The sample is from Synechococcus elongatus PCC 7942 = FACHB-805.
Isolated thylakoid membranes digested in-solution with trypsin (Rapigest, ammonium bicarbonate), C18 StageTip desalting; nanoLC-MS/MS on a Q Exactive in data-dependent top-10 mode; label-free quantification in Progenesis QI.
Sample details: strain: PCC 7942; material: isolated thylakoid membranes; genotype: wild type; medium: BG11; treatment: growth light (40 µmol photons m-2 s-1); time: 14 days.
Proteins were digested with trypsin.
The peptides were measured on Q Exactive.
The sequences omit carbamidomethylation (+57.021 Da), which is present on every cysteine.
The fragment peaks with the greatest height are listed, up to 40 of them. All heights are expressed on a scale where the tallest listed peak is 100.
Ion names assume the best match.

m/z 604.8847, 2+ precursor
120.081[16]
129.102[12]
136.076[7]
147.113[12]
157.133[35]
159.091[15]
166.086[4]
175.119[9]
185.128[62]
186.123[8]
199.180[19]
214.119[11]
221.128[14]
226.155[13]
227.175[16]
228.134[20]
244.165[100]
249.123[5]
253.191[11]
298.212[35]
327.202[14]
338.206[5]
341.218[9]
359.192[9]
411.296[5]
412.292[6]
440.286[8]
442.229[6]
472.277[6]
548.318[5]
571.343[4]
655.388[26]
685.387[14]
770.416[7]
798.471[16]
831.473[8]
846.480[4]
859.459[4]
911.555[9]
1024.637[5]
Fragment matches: 147.113: y1+ | 244.165: y2+ | 359.192: y3+ | 472.277: y4+ | 571.343: y5+ | 685.387: y6+ | 798.471: y7+ | 911.555: y8+ | 1024.637: y9+ | 185.128: b2+ | 298.212: b3+ | 411.296: b4+ | 129.102: y1-H2O+ | 226.155: y2-H2O+ | 157.133: a2+ | 186.123: internal NV-CO | 199.180: internal LL-CO | 214.119: internal NV | 227.175: internal LL | 228.134: internal LN | 327.202: internal LNV | 341.218: internal LLN | 440.286: internal LLNV | 442.229: internal NVID
Potential peptides:
* LALLLNVIDPK, probability 0.99
Formula: C57H101N13O15
Calculated mass: 1207.7540 Da
Mass error: +0.7 ppm
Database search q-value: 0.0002
Observed mass: 1207.755 Da
Residues the ladder does not order: L1-A2